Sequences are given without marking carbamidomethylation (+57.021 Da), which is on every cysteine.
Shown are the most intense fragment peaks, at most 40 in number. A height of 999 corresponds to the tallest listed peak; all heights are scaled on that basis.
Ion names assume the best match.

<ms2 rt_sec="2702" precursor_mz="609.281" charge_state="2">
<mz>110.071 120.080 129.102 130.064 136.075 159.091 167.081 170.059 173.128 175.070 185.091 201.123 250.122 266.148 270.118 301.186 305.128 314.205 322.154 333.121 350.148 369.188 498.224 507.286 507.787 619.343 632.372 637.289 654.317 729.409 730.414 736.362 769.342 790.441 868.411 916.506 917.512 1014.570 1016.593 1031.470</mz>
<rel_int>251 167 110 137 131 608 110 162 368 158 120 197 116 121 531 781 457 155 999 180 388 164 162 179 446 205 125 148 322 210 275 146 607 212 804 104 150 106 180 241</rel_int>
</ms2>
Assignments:
Imm-H 110.071
Imm-Y 136.075
Imm-W 159.091
y2 270.118
a2 322.154
b2 350.148
y3 369.188
y4 498.224
y6-NH3 637.289
y6 654.317
y7 769.342
y8 868.411
y9 1031.470
Best match: WYVDGVEVHN (0.99)
Chemical formula: C56H76N14O17; Theoretical neutral mass: 1216.5513 Da; Bonds covered: 7 of 9; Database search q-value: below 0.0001; Residues whose order the peaks leave open: G5-V6, H9-N10

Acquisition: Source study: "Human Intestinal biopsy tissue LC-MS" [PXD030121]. The origin of the sample is Homo sapiens. Conditions of this sample: material: colon biopsy tissue; clinical group: severe ulcerative colitis; treatment: none (no infliximab history). Protein digestion was performed with trypsin. Acquisition details: instrument Orbitrap Exploris 480, fragmentation HCD.